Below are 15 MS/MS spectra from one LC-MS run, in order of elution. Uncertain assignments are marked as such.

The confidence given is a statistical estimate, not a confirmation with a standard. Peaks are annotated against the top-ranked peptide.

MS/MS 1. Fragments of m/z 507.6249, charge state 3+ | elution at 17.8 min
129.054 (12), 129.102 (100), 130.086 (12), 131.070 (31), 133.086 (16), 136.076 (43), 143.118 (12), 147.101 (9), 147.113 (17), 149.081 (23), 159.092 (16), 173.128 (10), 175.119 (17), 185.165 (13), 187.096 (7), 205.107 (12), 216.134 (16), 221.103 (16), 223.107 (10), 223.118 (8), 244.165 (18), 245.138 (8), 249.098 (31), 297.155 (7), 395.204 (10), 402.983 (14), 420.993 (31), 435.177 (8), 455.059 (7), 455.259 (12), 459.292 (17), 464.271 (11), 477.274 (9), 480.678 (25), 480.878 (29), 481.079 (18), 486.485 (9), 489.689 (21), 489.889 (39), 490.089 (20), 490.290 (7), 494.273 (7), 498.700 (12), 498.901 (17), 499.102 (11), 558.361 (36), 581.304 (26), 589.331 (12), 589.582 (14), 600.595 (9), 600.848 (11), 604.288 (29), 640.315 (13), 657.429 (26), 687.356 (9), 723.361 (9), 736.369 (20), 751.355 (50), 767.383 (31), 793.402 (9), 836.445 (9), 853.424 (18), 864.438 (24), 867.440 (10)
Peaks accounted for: 147.113 y1, 244.165 y2, 459.292 y4, 558.361 y5, 657.429 y6, 604.288 b5, 751.355 b6, 864.438 b7, 129.102 y1-H2O, 130.086 y1-NH3, 687.356 b6-CH4SO, 723.361 a6, 836.445 a7
Interpretation: [Carbamidomethyl]-RVM[Oxidation]SGFLVVSKPK [low]

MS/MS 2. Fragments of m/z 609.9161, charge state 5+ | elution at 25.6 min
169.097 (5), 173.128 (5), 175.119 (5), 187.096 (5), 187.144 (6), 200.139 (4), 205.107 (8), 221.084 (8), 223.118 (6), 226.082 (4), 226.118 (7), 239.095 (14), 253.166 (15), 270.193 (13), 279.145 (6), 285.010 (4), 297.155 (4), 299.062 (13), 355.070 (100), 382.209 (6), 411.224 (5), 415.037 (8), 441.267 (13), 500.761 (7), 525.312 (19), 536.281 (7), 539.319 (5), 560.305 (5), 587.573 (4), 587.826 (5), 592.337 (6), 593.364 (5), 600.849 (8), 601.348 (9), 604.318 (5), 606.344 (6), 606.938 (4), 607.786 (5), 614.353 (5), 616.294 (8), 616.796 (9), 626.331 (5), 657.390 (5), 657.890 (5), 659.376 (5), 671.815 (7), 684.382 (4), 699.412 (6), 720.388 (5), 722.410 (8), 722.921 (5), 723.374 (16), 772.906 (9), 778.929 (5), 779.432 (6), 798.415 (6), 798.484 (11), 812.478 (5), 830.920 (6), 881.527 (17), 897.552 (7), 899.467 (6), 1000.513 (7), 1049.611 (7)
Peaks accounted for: 411.224 y3, 539.319 y4, 798.415 y6, 899.467 y7, 1000.513 y8, 500.761 y8^2, 536.281 y9^2, 616.294 y10^2, 270.193 b2, 684.382 b6, 812.478 b7, 600.849 b10^2, 657.390 b11^2, 778.929 b13^2, 607.786 y10-NH3^2, 671.815 y11-NH3^2, 253.166 b2-NH3, 175.119 b3-H2O^2, 592.337 b10-NH3^2, 601.348 b10^2 13C, 616.796 y10^2 13C, 657.890 b11^2 13C, 779.432 b13^2 13C
Interpretation: IRPGPYKIQFLENQQC[Carbamidomethyl]ATTC[Carbamidomethyl]VKTYK at M+2 [high]

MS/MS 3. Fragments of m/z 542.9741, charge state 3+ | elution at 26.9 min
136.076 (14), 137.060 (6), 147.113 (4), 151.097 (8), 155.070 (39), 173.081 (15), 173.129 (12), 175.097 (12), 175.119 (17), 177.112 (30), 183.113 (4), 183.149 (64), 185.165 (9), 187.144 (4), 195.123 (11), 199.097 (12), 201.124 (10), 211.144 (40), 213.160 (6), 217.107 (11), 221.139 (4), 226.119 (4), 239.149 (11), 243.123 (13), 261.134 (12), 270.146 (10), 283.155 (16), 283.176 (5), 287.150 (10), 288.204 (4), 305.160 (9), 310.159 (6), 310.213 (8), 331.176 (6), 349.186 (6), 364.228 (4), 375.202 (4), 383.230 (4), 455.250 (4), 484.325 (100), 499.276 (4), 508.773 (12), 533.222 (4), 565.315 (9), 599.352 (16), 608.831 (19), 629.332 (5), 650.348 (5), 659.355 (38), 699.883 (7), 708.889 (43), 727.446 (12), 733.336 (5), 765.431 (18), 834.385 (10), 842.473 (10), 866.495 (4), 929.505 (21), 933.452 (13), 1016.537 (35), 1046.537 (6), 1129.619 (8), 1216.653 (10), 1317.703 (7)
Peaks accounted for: 175.119 y1, 288.204 y2, 484.325 y4, 599.352 y5, 727.446 y6, 364.228 y6^2, 842.473 y7, 929.505 y8, 1016.537 y9, 508.773 y9^2, 1129.619 y10, 565.315 y10^2, 1216.653 y11, 608.831 y11^2, 1317.703 y12, 659.355 y12^2, 708.889 y13^2, 765.431 y14^2, 211.144 b2, 310.213 b3, 650.348 y12-H2O^2, 699.883 y13-H2O^2, 183.149 a2, 173.129 internal VT-CO, 183.113 internal VT-H2O, 185.165 internal LV-CO, 201.124 internal VT, 213.160 internal LV
Interpretation: PLVTSLSSDKDPVLR [very high]

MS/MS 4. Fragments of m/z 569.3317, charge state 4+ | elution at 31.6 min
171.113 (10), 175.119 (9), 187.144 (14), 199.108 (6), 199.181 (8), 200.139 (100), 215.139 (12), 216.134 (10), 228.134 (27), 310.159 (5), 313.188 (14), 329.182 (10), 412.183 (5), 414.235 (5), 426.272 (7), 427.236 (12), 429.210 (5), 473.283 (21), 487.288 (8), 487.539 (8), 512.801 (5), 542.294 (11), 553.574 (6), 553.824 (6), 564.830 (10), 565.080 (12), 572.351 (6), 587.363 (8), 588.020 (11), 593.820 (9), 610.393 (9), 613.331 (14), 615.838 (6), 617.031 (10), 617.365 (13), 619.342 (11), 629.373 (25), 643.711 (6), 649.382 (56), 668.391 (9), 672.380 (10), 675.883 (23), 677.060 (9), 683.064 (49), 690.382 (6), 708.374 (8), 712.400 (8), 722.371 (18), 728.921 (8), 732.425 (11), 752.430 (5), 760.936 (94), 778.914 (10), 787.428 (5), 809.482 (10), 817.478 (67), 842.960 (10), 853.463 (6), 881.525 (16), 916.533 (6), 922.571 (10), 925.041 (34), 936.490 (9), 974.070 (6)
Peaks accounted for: 175.119 y1, 473.283 y4, 572.351 y5, 629.373 y6, 853.463 y8, 427.236 y8^2, 619.342 y11^2, 675.883 y12^2, 732.425 y13^2, 760.936 y14^2, 817.478 y15^2, 881.525 y16^2, 588.020 y16^3, 925.041 y17^2, 617.031 y17^3, 649.382 y18^3, 487.288 y18^4, 683.064 y19^3, 228.134 b2, 329.182 b3, 752.430 y14-NH3^2, 916.533 y17-NH3^2, 200.139 a2, 564.830 parent-H2O^4, 565.080 parent-NH3^4, 171.113 internal IG, 187.144 internal LT-CO, 199.108 internal TP, 215.139 internal LT, 216.134 internal SK, 313.188 internal PSK, 414.235 internal TPSK, 426.272 internal PSKI, 487.539 y18^4 13C, 617.365 y17^3 13C
Interpretation: [Carbamidomethyl]-GLTPSKIGIILRDSHGVAQVR [moderate]

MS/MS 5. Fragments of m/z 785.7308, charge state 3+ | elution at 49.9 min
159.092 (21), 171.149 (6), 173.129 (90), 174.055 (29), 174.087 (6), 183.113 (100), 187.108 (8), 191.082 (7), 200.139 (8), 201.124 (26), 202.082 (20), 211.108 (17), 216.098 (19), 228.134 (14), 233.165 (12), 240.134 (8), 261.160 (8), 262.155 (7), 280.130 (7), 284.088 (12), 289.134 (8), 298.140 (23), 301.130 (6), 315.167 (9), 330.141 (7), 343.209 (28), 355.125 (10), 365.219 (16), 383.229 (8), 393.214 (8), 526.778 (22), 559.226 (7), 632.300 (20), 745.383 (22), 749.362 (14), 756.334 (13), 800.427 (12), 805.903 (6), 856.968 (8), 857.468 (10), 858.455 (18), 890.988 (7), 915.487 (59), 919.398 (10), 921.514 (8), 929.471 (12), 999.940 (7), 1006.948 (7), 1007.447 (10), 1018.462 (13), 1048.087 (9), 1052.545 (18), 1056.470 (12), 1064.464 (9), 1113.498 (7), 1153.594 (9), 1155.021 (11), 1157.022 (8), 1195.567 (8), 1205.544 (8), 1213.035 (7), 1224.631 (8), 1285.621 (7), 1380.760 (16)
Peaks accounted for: 343.209 y3, 632.300 y6, 745.383 y7, 915.487 y9, 1052.545 y10, 526.778 y10^2, 1153.594 y11, 1224.631 y12, 800.427 y15^2, 856.968 y16^2, 284.088 b3, 355.125 b4, 756.334 b7, 919.398 b8, 1018.462 b9, 749.362 b14^2, 805.903 b15^2, 1285.621 b12-H2O, 857.468 y16^2 13C
Interpretation: EN[Ammonia-loss]GAC[Carbamidomethyl]KIYVLATHGLLSSDAPR [moderate]

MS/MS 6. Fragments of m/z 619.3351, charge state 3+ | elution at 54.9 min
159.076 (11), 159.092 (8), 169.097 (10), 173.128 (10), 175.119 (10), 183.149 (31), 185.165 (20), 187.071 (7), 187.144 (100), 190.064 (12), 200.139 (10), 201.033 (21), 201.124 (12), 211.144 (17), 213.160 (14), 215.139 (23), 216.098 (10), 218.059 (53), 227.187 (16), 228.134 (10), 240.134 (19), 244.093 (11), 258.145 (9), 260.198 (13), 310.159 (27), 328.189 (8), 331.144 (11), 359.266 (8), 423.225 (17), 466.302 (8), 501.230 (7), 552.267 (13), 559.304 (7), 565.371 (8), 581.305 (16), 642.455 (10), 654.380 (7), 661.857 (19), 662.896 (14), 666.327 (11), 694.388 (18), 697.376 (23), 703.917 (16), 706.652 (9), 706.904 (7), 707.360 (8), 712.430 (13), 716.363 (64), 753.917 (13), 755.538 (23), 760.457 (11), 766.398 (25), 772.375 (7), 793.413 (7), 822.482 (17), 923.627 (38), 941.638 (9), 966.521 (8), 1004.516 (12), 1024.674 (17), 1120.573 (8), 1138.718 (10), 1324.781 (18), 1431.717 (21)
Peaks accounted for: 423.225 y3, 552.267 y4, 766.398 y6, 1120.573 y7, 1431.717 y10, 716.363 y10^2, 215.139 b2, 258.145 y2-H2O, 707.360 y10-H2O^2, 187.144 a2, 666.327 internal PDVK[Biotin]
Interpretation: TLPLPDVK[Biotin]TIEFEK [low]

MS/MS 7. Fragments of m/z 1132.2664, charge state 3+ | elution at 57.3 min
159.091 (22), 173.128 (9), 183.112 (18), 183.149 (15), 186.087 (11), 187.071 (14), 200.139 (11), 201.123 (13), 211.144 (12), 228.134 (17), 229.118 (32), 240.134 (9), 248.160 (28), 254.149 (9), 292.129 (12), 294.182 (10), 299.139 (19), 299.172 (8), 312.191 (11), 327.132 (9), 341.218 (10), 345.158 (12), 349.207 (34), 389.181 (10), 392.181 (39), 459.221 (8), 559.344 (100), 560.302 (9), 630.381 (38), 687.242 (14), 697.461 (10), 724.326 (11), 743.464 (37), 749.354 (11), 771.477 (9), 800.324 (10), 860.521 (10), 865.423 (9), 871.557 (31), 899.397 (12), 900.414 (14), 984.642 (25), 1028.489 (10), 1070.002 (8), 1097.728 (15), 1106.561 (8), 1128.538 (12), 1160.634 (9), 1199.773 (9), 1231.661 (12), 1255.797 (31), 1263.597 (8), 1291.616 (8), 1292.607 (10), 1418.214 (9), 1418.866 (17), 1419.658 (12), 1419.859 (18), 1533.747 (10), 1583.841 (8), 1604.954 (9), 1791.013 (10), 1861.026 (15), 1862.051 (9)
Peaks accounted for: 248.160 y2, 349.207 y3, 559.344 y5, 630.381 y6, 743.464 y7, 871.557 y8, 984.642 y9, 1097.728 y10, 1255.797 y12, 1418.866 y13, 1861.026 y18, 229.118 b2, 392.181 b3, 800.324 b7, 899.397 b8, 1128.538 b10, 1419.658 b12, 201.123 a2, 183.149 internal PI-CO, 186.087 internal GQ, 187.071 internal GE, 211.144 internal PI, 292.129 internal YQ, 294.182 internal PIT-H2O, 299.139 internal YY-CO, 312.191 internal PIT, 327.132 internal YY, 345.158 internal GGMV, 1419.859 y13 13C
Interpretation: IDYYGGMVKTYQLAGEGQYGTLLKLAPITTK at M+2 [high]

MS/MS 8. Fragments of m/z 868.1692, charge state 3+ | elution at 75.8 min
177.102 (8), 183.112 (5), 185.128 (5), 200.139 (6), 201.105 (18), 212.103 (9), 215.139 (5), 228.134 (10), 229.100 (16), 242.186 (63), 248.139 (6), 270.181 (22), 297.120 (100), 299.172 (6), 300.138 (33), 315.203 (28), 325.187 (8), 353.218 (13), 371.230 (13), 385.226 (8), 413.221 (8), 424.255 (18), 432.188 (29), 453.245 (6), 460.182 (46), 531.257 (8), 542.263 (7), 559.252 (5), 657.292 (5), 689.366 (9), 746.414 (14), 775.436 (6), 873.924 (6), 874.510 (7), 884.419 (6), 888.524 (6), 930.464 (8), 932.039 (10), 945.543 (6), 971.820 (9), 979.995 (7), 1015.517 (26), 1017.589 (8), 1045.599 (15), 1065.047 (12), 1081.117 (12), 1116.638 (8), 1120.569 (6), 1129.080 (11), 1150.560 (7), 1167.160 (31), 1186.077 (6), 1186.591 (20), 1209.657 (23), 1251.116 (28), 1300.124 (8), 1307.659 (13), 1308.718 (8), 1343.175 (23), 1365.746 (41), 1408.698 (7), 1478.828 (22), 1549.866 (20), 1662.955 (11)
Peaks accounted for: 746.414 y8, 874.510 y9, 945.543 y10, 1209.657 y12, 1308.718 y13, 1365.746 y14, 1478.828 y15, 1549.866 y16, 775.436 y16^2, 1662.955 y17, 888.524 y18^2, 932.039 y19^2, 1045.599 y22^2, 1081.117 y23^2, 1116.638 y24^2, 1167.160 y25^2, 270.181 b2, 371.230 b3, 353.218 b3-H2O, 424.255 b4-H2O, 242.186 a2, 228.134 internal GGL, 299.172 internal AGGL
Interpretation: [Carbamidomethyl]-VLTAAGGLSLLALGVYTAKGATGVVSR [moderate]

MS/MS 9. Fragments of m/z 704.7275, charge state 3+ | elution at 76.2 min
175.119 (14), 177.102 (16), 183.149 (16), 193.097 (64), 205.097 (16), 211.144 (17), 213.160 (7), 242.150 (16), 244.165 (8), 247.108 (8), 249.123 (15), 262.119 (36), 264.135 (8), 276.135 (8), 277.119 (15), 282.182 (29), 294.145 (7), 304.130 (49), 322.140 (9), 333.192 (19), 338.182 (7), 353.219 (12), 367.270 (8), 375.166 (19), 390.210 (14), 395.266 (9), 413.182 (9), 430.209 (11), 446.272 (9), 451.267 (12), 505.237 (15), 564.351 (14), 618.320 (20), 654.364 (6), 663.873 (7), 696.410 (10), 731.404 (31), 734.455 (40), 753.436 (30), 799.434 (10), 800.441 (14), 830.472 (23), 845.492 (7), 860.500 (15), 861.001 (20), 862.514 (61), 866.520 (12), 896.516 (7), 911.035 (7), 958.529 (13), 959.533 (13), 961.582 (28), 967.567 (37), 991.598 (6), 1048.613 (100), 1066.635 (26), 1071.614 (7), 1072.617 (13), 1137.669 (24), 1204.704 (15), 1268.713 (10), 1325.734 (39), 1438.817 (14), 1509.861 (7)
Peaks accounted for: 175.119 y1, 390.210 y3, 505.237 y4, 618.320 y5, 731.404 y6, 830.472 y7, 958.529 y8, 1071.614 y9, 911.035 y16^2, 799.434 b7, 264.135 a2, 959.533 y8 13C
Interpretation: QYPPISLLQ[Deamidated]LQVLIDTNR [high]

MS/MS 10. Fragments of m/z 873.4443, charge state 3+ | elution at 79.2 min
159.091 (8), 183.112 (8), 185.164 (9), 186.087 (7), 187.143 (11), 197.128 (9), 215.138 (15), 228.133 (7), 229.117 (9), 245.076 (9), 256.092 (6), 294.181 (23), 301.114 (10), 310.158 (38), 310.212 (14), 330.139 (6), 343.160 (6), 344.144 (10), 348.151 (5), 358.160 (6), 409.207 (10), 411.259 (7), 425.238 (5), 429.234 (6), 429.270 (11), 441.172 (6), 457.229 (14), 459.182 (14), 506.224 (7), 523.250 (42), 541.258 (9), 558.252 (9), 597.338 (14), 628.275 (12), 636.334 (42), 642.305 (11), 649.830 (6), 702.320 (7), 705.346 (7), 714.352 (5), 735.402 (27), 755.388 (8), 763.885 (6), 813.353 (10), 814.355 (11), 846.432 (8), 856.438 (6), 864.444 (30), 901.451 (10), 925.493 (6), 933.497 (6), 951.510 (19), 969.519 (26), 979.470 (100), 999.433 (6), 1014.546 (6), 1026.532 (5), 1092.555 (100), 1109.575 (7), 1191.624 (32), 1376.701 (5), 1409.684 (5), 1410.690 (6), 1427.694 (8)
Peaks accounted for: 294.181 y2, 409.207 y3, 523.250 y4, 636.334 y5, 735.402 y6, 864.444 y7, 979.470 y8, 1092.555 y9, 1191.624 y10, 1376.701 y12, 215.138 b2, 429.270 b4, 969.519 b6, 1427.694 b11, 714.352 b11^2, 763.885 b12^2, 506.224 y4-NH3, 310.158 y5-NH3^2, 846.432 y7-H2O, 197.128 b2-H2O, 310.212 b3-H2O, 411.259 b4-H2O, 597.338 b5-H2O, 951.510 b6-H2O, 1109.575 b8-H2O, 1409.684 b11-H2O, 705.346 b11-H2O^2, 187.143 a2, 186.087 internal GQ, 228.133 internal QV, 229.117 internal ID, 245.076 internal DE, 301.114 internal DGQ, 343.160 internal IND, 344.144 internal DEV, 358.160 internal IDE, 457.229 internal VIDE, 541.258 internal WK[Biotin], 628.275 internal K[Biotin]GTD, 642.305 internal TWK[Biotin], 755.388 internal LTWK[Biotin], 159.091 immonium W, 1410.690 b11-H2O 13C
Interpretation: LTLTWK[Biotin]GTDGQVIDEVINDFK [high]

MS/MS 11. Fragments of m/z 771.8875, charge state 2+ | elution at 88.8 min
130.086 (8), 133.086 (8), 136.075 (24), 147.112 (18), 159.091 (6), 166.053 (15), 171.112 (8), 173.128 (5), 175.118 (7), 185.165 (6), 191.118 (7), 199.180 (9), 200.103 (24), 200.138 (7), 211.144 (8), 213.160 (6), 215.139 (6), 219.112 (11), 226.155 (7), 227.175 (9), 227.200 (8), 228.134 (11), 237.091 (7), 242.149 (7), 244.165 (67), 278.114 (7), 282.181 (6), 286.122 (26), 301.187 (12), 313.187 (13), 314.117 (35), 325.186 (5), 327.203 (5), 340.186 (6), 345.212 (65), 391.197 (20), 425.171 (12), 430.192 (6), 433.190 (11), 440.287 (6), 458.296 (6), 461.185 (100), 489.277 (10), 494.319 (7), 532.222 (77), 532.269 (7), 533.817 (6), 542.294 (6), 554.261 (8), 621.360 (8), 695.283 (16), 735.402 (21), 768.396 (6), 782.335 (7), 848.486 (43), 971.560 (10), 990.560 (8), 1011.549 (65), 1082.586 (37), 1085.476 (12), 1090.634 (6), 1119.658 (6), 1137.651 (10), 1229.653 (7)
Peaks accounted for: 147.112 y1, 244.165 y2, 345.212 y3, 458.296 y4, 621.360 y5, 735.402 y6, 848.486 y7, 1011.549 y8, 1082.586 y9, 1229.653 y10, 314.117 b3, 461.185 b4, 532.222 b5, 695.283 b6, 1085.476 b9, 130.086 y1-NH3, 226.155 y2-H2O, 327.203 y3-H2O, 440.287 y4-H2O, 286.122 a3, 433.190 a4, 171.112 internal GI, 191.118 internal FA-CO, 200.138 internal LN-CO, 215.139 internal LT, 219.112 internal FA, 228.134 internal LN, 278.114 internal NY, 391.197 internal YLN, 554.261 internal YLNY, 136.075 immonium Y
Interpretation: C[Pyro-carbamidomethyl]GIFAYLNYLTPK [moderate]

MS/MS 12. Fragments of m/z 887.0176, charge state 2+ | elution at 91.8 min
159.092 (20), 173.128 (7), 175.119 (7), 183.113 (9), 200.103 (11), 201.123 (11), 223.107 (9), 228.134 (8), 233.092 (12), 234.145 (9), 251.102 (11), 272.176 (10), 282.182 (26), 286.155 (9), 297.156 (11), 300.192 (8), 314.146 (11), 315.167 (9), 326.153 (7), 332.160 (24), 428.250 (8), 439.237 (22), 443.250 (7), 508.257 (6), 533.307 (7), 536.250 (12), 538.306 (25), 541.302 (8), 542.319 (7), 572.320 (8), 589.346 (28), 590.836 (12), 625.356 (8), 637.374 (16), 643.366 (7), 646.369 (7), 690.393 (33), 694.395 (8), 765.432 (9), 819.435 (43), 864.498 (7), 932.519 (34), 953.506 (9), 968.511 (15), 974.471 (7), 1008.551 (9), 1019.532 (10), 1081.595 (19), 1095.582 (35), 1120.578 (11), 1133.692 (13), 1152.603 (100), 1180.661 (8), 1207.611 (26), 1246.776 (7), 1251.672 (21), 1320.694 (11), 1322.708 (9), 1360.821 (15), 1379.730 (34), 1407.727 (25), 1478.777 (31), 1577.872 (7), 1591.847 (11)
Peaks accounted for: 1133.692 y10, 1246.776 y11, 1360.821 y12, 200.103 b2, 314.146 b3
Interpretation: AQNVNLSINFLVSLLK [moderate]

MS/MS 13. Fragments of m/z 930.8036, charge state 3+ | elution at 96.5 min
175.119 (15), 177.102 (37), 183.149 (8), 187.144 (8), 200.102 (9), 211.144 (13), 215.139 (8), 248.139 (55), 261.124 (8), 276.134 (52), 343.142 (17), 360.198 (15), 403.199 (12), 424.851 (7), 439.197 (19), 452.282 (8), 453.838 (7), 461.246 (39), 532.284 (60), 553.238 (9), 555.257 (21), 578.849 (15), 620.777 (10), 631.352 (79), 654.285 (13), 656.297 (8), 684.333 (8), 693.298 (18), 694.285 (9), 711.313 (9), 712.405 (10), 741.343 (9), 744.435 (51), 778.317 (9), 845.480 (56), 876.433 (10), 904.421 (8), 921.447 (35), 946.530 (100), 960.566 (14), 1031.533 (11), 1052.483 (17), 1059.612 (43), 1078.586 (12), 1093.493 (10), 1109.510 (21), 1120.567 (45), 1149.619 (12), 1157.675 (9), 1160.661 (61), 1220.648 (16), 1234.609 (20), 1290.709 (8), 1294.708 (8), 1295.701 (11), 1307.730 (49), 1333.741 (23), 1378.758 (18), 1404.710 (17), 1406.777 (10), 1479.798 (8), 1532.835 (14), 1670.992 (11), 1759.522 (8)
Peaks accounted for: 175.119 y1, 360.198 y3, 461.246 y4, 532.284 y5, 631.352 y6, 744.435 y7, 845.480 y8, 946.530 y9, 1059.612 y10, 1160.661 y11, 1307.730 y12, 1378.758 y13, 276.134 b2, 439.197 b3, 553.238 b4, 654.285 b5, 711.313 b6, 921.447 b8, 1052.483 b9, 1109.510 b10, 1290.709 y12-NH3, 1532.835 y15-H2O, 1031.533 y20-H2O^2, 693.298 b6-H2O, 694.285 b6-NH3, 904.421 b8-NH3, 177.102 a1, 248.139 a2, 183.149 internal PL-CO, 187.144 internal TL-CO, 211.144 internal PL, 215.139 internal TL
Interpretation: [Carbamidomethyl]-FAYNTGPLMGMATAFTLTTLVATNAR [low]

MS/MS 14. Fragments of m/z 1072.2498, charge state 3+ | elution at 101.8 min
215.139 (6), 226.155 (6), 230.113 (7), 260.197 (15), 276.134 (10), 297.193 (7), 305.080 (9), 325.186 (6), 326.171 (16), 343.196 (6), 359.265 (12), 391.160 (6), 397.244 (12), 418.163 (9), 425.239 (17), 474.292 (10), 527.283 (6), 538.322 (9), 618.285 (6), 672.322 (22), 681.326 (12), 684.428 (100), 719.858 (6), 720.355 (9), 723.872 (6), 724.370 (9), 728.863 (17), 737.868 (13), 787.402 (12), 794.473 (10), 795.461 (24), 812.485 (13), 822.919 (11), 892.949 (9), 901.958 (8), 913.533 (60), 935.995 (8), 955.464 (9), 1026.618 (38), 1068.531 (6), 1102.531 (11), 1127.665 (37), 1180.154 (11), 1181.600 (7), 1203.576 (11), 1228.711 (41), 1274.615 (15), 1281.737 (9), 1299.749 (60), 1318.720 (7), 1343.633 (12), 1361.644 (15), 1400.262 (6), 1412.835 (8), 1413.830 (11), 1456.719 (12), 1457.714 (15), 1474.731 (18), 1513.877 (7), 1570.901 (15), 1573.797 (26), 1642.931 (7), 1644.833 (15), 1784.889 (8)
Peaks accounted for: 260.197 y2, 359.265 y3, 474.292 y4, 684.428 y6, 812.485 y7, 913.533 y8, 1026.618 y9, 1127.665 y10, 1228.711 y11, 1299.749 y12, 1412.835 y13, 1513.877 y14, 1570.901 y15, 276.134 b2, 391.160 b3, 618.285 b5, 955.464 b8, 1102.531 b9, 1203.576 b10, 1274.615 b11, 1361.644 b12, 681.326 b12^2, 1474.731 b13, 737.868 b13^2, 1573.797 b14, 787.402 b14^2, 1644.833 b15, 822.919 b15^2, 901.958 b17^2, 794.473 y7-H2O, 795.461 y7-NH3, 1281.737 y12-H2O, 1343.633 b12-H2O, 672.322 b12-H2O^2, 1456.719 b13-H2O, 1457.714 b13-NH3, 728.863 b13-H2O^2, 1784.889 b17-H2O, 892.949 b17-H2O^2, 215.139 internal TI, 230.113 internal TQ, 325.186 internal LTQ-H2O, 326.171 internal PLD, 343.196 internal LTQ, 425.239 internal PLDV, 538.322 internal PLDVL, 1413.830 y13 13C
Interpretation: FQDNLVTHFTASLVAGTIATTLTQPLDVLK [very high]

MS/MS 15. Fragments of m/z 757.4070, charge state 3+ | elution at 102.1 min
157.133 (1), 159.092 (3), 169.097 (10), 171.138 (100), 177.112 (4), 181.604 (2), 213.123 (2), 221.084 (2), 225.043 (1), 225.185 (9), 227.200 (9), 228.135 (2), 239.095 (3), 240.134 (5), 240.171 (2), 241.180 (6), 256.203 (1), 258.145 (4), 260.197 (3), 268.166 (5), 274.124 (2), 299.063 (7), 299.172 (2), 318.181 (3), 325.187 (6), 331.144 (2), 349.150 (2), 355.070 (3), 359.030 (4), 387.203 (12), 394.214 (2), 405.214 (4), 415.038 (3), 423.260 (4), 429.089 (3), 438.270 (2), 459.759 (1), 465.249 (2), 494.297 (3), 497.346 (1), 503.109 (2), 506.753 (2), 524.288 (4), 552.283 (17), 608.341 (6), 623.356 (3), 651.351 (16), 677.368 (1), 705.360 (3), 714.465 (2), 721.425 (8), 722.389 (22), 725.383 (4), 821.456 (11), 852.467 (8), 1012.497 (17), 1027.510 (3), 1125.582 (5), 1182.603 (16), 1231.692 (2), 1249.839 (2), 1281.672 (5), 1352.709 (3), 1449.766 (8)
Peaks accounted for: 260.197 y2, 423.260 y3, 494.297 y4, 608.341 y5, 721.425 y6, 852.467 y7, 1012.497 y8, 506.753 y8^2, 1125.582 y9, 1182.603 y10, 1281.672 y11, 1352.709 y12, 1449.766 y13, 725.383 y13^2, 258.145 b2, 405.214 b3, 552.283 b4, 651.351 b5, 722.389 b6, 821.456 b7, 240.134 b2-H2O, 387.203 b3-H2O, 524.288 a4, 623.356 a5, 169.097 internal PA, 228.135 internal LN, 268.166 internal AVP, 274.124 internal LC[Carbamidomethyl], 299.172 internal LNA, 318.181 internal FVA, 325.187 internal PAVG, 331.144 internal GLC[Carbamidomethyl], 349.150 internal NAY, 394.214 internal FFV, 438.270 internal PAVGL, 465.249 internal FFVA
Interpretation: [Carbamidomethyl]-LSFFVAVPAVGLC[Carbamidomethyl]MLNAYLK [moderate]

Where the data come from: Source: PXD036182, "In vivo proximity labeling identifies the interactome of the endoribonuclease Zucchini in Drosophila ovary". The analysed material came from Drosophila melanogaster. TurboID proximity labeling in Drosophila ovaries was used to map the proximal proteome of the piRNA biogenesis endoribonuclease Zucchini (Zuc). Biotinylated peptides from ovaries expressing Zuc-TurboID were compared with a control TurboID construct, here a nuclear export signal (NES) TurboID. Enzyme used for proteolysis: trypsin. These are HCD spectra acquired on Orbitrap Eclipse.